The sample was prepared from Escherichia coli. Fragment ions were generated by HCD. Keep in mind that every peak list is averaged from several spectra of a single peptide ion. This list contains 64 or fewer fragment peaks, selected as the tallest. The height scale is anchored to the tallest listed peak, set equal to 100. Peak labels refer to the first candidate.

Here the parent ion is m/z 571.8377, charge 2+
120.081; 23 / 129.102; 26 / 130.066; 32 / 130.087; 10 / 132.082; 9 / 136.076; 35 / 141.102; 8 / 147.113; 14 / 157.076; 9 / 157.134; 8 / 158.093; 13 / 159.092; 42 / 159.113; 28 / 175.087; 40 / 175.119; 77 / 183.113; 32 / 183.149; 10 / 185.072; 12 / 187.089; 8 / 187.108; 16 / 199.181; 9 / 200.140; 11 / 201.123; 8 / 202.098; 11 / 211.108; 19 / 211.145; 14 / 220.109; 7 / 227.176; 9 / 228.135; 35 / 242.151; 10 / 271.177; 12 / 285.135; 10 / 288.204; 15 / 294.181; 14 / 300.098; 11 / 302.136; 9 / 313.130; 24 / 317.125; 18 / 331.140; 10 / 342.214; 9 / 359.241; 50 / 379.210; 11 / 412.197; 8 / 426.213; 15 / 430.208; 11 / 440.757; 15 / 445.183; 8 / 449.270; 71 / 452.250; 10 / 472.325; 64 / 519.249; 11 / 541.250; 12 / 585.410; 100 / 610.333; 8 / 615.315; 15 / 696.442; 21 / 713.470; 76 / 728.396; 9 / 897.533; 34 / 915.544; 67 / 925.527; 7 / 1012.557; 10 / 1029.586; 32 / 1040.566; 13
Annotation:
y1: 175.119
y2: 288.204
y3: 359.241
y4: 472.325
y5: 585.410
y6: 713.470
y7: 915.544
y8: 1029.586
b2: 228.135
b3: 430.208
y1-NH3: 158.093
y2-NH3: 271.177
y3-NH3: 342.214
y6-NH3: 696.442
y8-NH3: 1012.557
b2-NH3: 211.108
b3-H2O: 412.197
a2: 200.140
int(LL-CO): 199.181
int(LL): 227.176
int(QL): 242.151
int(NW[Oxidation]): 317.125
int(W[Oxidation]Q): 331.140
int(NW[Oxidation]Q): 445.183
imm(W): 159.092
Proposed sequence: INW[Oxidation]QLLAIR [0.99]
Molecular formula: C53H87N15O13
Monoisotopic mass: 1141.6608 Da
Matched intensity: 53%
Bonds covered: 8 of 8
From protein: Penicillin-binding protein activator LpoA (lpoA, P45464)
Location: 63-71
Protein's organism: Escherichia coli
Residues whose order the peaks leave open: none